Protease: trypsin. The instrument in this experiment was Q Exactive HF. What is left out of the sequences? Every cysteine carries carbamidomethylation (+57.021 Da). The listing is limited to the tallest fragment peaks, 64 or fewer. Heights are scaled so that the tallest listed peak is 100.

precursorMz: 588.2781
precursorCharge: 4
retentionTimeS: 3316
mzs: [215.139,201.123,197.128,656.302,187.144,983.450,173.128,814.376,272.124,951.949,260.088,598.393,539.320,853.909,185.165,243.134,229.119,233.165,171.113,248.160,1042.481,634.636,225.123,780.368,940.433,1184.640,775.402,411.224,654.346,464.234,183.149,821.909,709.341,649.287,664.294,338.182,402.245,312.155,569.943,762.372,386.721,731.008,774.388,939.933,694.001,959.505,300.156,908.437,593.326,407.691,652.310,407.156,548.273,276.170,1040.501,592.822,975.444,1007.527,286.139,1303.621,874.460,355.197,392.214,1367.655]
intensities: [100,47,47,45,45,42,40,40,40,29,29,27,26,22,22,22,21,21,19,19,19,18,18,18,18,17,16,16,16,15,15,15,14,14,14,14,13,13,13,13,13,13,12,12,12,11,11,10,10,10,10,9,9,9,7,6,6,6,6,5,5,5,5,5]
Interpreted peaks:
248.160	y2
260.088	int. SGD
272.124	b3
407.156	int. SGDF
407.691	y6²⁺
411.224	y3
464.234	y7²⁺
539.320	y4
654.346	y5
780.368	y12²⁺
814.376	y6
821.909	y13-CH4SO²⁺
853.909	y13²⁺
939.933	y15²⁺
940.433	y15²⁺ M+1
983.450	y16²⁺
1042.481	y8
1367.655	y11-CH4SO
Peptide call: AAELSGDFKELM[Oxidation]DLCDKYTK
Confidence: 99%
Other candidates: none in contention
Modifications: oxidation on M12 | Calculated monoisotopic mass: 2349.0869 Da | Error: -1.5 ppm | Neutral mass: 2349.083 Da